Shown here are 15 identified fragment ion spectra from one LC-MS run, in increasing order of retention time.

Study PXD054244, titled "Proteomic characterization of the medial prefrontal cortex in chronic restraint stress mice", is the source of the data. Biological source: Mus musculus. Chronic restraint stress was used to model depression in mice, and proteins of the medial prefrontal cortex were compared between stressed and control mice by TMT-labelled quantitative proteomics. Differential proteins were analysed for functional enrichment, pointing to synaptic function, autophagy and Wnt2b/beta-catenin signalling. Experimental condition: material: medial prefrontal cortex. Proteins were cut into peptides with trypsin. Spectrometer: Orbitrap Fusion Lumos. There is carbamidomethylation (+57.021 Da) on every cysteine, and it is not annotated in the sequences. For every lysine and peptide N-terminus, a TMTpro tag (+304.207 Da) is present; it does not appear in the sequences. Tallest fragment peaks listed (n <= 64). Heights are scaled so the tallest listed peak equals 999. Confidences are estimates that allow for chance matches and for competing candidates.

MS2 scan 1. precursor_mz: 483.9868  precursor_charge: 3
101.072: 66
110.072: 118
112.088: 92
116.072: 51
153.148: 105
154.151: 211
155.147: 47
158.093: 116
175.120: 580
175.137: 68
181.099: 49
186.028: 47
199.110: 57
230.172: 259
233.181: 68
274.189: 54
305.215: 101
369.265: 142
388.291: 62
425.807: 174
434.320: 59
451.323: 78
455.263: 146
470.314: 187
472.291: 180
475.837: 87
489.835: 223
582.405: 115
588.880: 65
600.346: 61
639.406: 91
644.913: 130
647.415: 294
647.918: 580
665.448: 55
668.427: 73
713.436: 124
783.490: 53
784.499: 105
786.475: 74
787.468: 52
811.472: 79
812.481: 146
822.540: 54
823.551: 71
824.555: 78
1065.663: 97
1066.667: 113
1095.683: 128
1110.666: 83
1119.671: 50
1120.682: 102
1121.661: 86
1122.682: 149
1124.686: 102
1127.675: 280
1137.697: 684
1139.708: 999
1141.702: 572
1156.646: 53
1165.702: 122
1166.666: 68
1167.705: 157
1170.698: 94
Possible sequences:
  KLQPTVR (secure)
Bonds covered: 5 of 6 | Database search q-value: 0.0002
Identified fragments: 175.120 (y1) | 489.835 (b3²⁺) | 472.291 (y4) | 425.807 (b2²⁺) | 455.263 (y4-NH3) | 369.265 (b1²⁺) | 713.436 (y6) | 158.093 (y1-NH3) | 305.215 (cleaved tag) | 112.088 (immonium R-NH3) | 101.072 (immonium Q) | 600.346 (y5) | 274.189 (y2)

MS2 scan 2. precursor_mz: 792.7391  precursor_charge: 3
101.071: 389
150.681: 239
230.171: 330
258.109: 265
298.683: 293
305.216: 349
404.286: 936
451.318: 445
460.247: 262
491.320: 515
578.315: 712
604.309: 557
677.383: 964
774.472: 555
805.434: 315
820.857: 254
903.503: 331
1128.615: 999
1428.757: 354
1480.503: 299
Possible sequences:
  SEGVQDAQEPQSLVGSPSTR (probable)
Bonds covered: 7 of 19 | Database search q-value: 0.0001
Identified fragments: 1128.615 (y11) | 677.383 (b4) | 578.315 (b3) | 604.309 (y6) | 101.071 (immonium Q) | 305.216 (cleaved tag) | 903.503 (y9) | 805.434 (b5) | 258.109 (internal QE) | 460.247 (y4)

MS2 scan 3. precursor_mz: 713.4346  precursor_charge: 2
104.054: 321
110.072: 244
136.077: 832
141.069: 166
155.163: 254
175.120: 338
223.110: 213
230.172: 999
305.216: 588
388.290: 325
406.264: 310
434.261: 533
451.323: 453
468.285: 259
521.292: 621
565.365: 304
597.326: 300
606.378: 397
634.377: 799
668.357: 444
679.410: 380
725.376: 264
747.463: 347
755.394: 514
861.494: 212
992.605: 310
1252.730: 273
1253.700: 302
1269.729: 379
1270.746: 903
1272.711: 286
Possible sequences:
  ESLLNNK (secure)
Bonds covered: 6 of 6 | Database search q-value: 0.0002
Identified fragments: 634.377 (b3) | 521.292 (b2) | 305.216 (cleaved tag) | 434.261 (b1) | 451.323 (y1) | 606.378 (a3) | 679.410 (y3) | 747.463 (b4) | 406.264 (a1) | 992.605 (y6) | 565.365 (y2) | 861.494 (b5)

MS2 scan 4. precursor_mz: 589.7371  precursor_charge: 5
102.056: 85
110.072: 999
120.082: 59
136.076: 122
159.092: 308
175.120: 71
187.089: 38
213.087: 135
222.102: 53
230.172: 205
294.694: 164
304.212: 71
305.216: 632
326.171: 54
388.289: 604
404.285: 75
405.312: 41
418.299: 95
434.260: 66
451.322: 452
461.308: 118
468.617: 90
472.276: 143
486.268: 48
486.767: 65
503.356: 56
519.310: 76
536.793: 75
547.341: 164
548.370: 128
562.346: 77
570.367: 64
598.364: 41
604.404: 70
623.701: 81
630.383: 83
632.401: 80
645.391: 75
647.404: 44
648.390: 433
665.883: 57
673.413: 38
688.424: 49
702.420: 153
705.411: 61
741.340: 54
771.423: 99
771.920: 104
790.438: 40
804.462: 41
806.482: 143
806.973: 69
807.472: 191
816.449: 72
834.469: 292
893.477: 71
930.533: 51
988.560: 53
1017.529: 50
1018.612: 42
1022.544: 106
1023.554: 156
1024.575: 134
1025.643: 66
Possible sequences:
  IETWHKPDLGTQENVHK (secure)
Bonds covered: 9 of 16 | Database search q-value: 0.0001
Identified fragments: 110.072 (immonium H) | 305.216 (cleaved tag) | 451.322 (y1) | 648.390 (b3) | 159.092 (immonium W) | 834.469 (b4) | 294.694 (y2²⁺) | 547.341 (b2) | 702.420 (b6²⁺) | 213.087 (internal PD) | 771.920 (y11²⁺+i) | 771.423 (y11²⁺) | 418.299 (b1) | 468.617 (b6³⁺) | 102.056 (immonium E) | 630.383 (b3-H2O) | 645.391 (internal KPD) | 570.367 (y2-H2O) | 326.171 (internal PDL) | 930.533 (y5) | 486.268 (b5²⁺)

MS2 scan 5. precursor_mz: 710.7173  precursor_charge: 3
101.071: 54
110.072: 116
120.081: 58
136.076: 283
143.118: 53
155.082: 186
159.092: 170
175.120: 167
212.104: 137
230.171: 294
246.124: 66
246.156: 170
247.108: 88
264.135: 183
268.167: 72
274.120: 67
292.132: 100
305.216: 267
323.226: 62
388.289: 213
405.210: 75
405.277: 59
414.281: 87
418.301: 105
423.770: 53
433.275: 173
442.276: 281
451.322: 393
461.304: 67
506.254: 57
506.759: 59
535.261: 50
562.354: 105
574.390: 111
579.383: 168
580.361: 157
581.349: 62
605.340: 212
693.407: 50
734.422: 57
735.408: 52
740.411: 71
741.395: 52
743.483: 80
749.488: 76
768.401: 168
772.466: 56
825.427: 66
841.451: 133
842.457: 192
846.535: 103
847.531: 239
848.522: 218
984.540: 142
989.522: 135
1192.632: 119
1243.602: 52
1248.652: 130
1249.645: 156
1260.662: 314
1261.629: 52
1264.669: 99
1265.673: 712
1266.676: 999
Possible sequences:
  HYYWGGSEPGIQK (secure)
Bonds covered: 8 of 12 | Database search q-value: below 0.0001
Identified fragments: 451.322 (y1) | 136.076 (immonium Y) | 442.276 (b1) | 305.216 (cleaved tag) | 605.340 (b2) | 159.092 (immonium W) | 579.383 (y2) | 768.401 (b3) | 110.072 (immonium H) | 562.354 (y2-NH3) | 846.535 (y5) | 414.281 (a1) | 749.488 (y4) | 268.167 (internal PGI) | 740.411 (a3) | 506.759 (b5²⁺+i) | 506.254 (b5²⁺) | 101.071 (immonium Q) | 423.770 (y5²⁺)

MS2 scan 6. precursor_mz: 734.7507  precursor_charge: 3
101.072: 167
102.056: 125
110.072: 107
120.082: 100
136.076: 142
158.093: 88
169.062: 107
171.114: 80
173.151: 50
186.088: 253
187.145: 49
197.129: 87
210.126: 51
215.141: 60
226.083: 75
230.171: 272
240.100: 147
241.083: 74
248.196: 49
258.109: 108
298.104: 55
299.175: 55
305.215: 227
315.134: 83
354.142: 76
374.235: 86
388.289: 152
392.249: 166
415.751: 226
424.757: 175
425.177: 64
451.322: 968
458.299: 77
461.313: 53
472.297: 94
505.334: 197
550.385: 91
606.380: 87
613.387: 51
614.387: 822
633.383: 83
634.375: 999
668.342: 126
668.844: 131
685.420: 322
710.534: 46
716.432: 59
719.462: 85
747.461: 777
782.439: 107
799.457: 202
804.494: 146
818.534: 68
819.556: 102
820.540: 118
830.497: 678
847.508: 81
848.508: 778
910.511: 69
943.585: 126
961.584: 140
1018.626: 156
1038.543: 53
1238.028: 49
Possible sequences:
  SLELTLGQEQNAYK (secure)
Bonds covered: 9 of 13 | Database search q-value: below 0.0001
Identified fragments: 634.375 (b3) | 451.322 (y1) | 614.387 (y2) | 848.508 (b5) | 747.461 (b4) | 830.497 (b5-H2O) | 685.420 (y3) | 186.088 (internal GQ) | 305.215 (cleaved tag) | 505.334 (b2) | 101.072 (immonium Q) | 392.249 (b1) | 240.100 (internal QE-H2O) | 136.076 (immonium Y) | 961.584 (b6) | 943.585 (b6-H2O) | 102.056 (immonium E) | 258.109 (internal QE) | 782.439 (y4-NH3) | 158.093 (internal GQ-CO) | 197.129 (internal LT-H2O) | 606.380 (a3) | 719.462 (a4) | 315.134 (internal GQE) | 171.114 (internal LG) | 215.141 (internal LT) | 299.175 (internal LGQ) | 187.145 (internal LT-CO)

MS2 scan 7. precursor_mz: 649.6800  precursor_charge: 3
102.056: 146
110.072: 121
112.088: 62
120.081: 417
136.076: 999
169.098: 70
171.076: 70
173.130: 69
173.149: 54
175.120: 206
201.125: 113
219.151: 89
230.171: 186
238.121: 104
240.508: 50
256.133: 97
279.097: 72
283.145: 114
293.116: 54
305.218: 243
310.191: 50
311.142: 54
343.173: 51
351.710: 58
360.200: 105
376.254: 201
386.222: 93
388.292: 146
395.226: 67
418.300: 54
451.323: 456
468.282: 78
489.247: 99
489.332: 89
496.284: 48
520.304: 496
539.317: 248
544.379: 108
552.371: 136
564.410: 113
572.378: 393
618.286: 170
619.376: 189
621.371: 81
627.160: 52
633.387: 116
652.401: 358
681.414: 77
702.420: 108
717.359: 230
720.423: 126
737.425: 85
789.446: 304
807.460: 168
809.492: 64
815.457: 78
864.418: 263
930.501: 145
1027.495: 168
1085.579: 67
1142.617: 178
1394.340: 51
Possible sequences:
  ASGVTSLYFVEEGQR (secure)
Bonds covered: 12 of 14 | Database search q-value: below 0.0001
Identified fragments: 136.076 (immonium Y) | 520.304 (b3) | 120.081 (immonium F) | 789.446 (b6-H2O) | 864.418 (y7) | 305.218 (cleaved tag) | 717.359 (y6) | 175.120 (y1) | 376.254 (b1) | 619.376 (b4) | 618.286 (y5) | 1027.495 (y8) | 807.460 (b6) | 102.056 (immonium E) | 720.423 (b5) | 283.145 (internal YF-CO) | 201.125 (internal VT) | 702.420 (b5-H2O) | 360.200 (y3) | 489.247 (y4) | 173.130 (internal VT-CO) | 112.088 (immonium R-NH3) | 311.142 (internal YF) | 343.173 (y3-NH3)

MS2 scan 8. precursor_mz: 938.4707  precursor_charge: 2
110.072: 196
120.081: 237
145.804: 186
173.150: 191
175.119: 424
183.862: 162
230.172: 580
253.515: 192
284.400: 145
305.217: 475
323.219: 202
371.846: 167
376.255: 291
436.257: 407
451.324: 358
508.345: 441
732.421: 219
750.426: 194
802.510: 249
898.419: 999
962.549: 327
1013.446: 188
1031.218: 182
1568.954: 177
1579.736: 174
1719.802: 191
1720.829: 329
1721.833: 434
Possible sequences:
  MVQSIDFQTEMSR (probable)
Bonds covered: 5 of 12 | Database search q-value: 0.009
Identified fragments: 898.419 (y7) | 305.217 (cleaved tag) | 175.119 (y1) | 436.257 (b1) | 120.081 (immonium F) | 732.421 (b4-H2O) | 750.426 (b4) | 1013.446 (y8)

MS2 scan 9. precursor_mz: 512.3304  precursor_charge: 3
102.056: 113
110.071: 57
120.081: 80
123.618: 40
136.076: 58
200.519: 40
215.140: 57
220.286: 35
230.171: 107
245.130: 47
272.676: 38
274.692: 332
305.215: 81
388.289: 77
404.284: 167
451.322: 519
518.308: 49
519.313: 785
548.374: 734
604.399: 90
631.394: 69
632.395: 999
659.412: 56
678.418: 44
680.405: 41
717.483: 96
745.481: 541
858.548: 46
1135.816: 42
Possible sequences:
  VDLILEPK (secure)
Bonds covered: 6 of 7 | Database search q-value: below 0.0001
Identified fragments: 632.395 (b3) | 519.313 (b2) | 548.374 (y2) | 745.481 (b4) | 451.322 (y1) | 274.692 (y2²⁺) | 404.284 (b1) | 102.056 (immonium E) | 717.483 (a4) | 604.399 (a3) | 305.215 (cleaved tag) | 659.412 (y3-H2O)

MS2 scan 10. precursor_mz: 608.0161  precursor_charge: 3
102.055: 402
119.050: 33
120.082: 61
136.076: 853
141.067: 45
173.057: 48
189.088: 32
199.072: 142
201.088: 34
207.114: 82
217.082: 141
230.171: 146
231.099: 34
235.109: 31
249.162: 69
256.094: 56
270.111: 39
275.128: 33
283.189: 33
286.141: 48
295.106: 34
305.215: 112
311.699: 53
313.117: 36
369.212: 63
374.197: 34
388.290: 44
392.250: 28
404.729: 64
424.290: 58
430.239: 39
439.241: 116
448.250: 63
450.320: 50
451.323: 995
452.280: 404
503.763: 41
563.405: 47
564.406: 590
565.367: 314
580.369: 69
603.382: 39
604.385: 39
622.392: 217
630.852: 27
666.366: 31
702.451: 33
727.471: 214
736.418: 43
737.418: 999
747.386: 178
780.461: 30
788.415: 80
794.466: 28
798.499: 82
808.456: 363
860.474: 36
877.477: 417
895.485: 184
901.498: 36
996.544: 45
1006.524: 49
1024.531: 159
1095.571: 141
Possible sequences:
  FLGDASEAYLK (secure)
Bonds covered: 10 of 10 | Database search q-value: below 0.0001
Identified fragments: 737.418 (b4) | 451.323 (y1) | 136.076 (immonium Y) | 564.406 (y2) | 877.477 (b6-H2O) | 452.280 (b1) | 102.055 (immonium E) | 808.456 (b5) | 565.367 (b2) | 622.392 (b3) | 727.471 (y3) | 895.485 (b6) | 1024.531 (b7) | 199.072 (internal SE-H2O) | 1095.571 (b8) | 217.082 (internal SE) | 305.215 (cleaved tag) | 798.499 (y4) | 207.114 (internal AY-CO) | 120.082 (immonium F) | 424.290 (a1) | 1006.524 (b7-H2O) | 286.141 (internal LGD) | 173.057 (internal GD) | 604.385 (b3-H2O) | 201.088 (internal EA) | 189.088 (internal SE-CO) | 235.109 (internal AY) | 780.461 (a5)

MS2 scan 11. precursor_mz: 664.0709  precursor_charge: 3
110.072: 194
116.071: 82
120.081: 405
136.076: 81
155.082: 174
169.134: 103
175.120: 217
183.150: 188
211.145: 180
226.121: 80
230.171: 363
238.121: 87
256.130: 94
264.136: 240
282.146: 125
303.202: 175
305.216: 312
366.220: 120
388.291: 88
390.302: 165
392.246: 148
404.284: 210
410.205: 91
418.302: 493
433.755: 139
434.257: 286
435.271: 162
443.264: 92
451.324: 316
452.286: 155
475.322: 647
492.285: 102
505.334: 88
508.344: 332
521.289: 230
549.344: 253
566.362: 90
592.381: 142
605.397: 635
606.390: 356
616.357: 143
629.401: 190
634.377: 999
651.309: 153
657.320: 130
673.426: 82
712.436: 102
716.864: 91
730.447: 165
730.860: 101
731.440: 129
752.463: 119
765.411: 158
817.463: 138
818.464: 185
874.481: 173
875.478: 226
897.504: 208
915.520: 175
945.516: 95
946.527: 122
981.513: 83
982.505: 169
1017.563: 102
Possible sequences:
  ESLPPSPLLFPGK (secure)
Bonds covered: 9 of 12 | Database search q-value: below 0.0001
Identified fragments: 634.377 (b3) | 605.397 (y3) | 120.081 (immonium F) | 606.390 (a3) | 508.344 (y2) | 451.324 (y1) | 305.216 (cleaved tag) | 434.257 (b1) | 264.136 (internal PPS-H2O) | 521.289 (b2) | 897.504 (b6-H2O) | 303.202 (y3²⁺) | 915.520 (b6) | 616.357 (b3-H2O) | 731.440 (b4) | 282.146 (internal PPS) | 752.463 (y4) | 492.285 (internal PPSPL)
Probably co-isolated: VAPGTATAAAGPVADLFR (3+, m/z 663.71): 175.120 (y1) | 435.271 (y3) | 475.322 (b2) | 629.401 (b4) | 730.447 (b5) | 817.463 (y7) | 874.481 (y8) | 945.516 (y9)

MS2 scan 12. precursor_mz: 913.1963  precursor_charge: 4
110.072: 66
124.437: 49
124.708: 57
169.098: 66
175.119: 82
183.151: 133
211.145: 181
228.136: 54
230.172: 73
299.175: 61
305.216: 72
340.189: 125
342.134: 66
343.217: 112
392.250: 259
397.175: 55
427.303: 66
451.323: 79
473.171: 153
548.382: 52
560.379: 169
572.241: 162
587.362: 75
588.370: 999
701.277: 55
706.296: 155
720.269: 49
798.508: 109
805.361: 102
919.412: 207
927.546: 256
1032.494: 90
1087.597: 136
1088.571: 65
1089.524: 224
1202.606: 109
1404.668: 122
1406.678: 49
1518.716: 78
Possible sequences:
  SPVPLECPTACTCNLQISDLGLNVNCQER (probable)
Bonds covered: 13 of 28 | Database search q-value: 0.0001
Identified fragments: 588.370 (b3) | 392.250 (b1) | 927.546 (b6) | 1089.524 (y9) | 919.412 (y7) | 211.145 (internal PL) | 560.379 (a3) | 706.296 (y5) | 1087.597 (b7) | 183.151 (internal PL-CO) | 340.189 (internal PLE) | 1404.668 (y12) | 798.508 (b5) | 1202.606 (y10) | 805.361 (y6) | 1032.494 (y8) | 175.119 (y1) | 305.216 (cleaved tag) | 228.136 (internal NL)

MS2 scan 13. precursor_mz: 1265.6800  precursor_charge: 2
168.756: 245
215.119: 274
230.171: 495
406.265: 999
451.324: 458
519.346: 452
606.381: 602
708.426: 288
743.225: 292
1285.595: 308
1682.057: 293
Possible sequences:
  TISPYTMEGYLYVQEK (probable)
Bonds covered: 5 of 15 | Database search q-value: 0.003
Identified fragments: 406.265 (b1) | 606.381 (b3) | 451.324 (y1) | 519.346 (b2) | 708.426 (y3)

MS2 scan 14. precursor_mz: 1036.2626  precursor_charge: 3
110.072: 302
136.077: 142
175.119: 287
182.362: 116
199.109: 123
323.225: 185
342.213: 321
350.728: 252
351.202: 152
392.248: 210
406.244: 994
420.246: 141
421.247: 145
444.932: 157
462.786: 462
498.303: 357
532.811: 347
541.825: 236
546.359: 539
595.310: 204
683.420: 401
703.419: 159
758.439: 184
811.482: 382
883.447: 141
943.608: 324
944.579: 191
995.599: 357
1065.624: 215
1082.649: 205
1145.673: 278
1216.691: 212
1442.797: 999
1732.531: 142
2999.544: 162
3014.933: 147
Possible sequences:
  GLAHQLASPGLTTLPEASDVASITLALR (probable)
Bonds covered: 11 of 27 | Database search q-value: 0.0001
Identified fragments: 1442.797 (y14) | 406.244 (b5²⁺) | 546.359 (b3) | 462.786 (b6²⁺) | 683.420 (b4) | 811.482 (b5) | 995.599 (b7) | 498.303 (b7²⁺) | 532.811 (b8-H2O²⁺) | 943.608 (y9) | 342.213 (b4²⁺) | 110.072 (immonium H) | 175.119 (y1) | 1145.673 (y11) | 541.825 (b8²⁺) | 1065.624 (b8-NH3) | 1216.691 (y12) | 1082.649 (b8)

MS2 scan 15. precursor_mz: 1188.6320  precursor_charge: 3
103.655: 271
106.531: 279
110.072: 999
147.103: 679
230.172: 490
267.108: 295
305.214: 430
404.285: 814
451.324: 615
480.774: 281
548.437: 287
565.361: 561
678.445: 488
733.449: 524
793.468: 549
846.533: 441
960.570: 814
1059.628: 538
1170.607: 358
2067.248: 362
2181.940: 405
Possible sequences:
  VLESINVQMDENTLHEILCEVDLNK (probable)
Bonds covered: 9 of 24 | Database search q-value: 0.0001
Identified fragments: 110.072 (immonium H) | 404.285 (b1) | 960.570 (b6) | 451.324 (y1) | 565.361 (y2) | 793.468 (y4) | 1059.628 (b7) | 733.449 (b4) | 678.445 (y3) | 846.533 (b5) | 305.214 (cleaved tag) | 267.108 (internal HE)